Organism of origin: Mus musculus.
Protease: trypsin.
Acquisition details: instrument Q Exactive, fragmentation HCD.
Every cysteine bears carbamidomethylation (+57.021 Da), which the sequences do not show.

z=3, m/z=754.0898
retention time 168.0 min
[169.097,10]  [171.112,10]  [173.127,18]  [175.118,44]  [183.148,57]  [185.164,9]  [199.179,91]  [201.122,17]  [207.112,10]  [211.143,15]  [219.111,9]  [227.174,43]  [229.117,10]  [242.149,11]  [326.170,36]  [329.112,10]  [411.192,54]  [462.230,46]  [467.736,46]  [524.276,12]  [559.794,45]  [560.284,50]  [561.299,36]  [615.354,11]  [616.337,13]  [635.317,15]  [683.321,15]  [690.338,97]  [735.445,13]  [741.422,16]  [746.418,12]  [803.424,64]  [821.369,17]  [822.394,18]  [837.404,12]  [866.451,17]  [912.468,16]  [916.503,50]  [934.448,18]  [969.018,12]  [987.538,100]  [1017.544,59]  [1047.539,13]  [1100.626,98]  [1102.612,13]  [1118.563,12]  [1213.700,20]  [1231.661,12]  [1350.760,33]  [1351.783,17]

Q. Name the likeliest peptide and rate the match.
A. {"ILPLDGTAEHLLALLEVGTER": 0.99}

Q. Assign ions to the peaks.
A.
  175.118 y1
  183.148 internal LP-CO
  199.179 a2
  201.122 internal LD-CO
  211.143 internal LP
  227.174 b2
  229.117 internal LD
  326.170 internal PLD
  462.230 y4
  524.276 b10++
  561.299 y5
  690.338 y6
  803.424 y7
  912.468 y17++
  916.503 y8
  969.018 y18++
  987.538 y9
  1017.544 y19++
  1047.539 b10
  1100.626 y10
  1213.700 y11
  1350.760 y12

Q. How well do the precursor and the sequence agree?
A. Calculated m/z 754.0898 implies an error of +0.1 ppm.

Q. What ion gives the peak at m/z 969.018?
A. m/z 969.018 is assigned as y18++, that is, the last 18 residues (LDGTAEHLLALLEVGTER), charge 2+.

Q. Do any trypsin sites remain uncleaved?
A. Zero.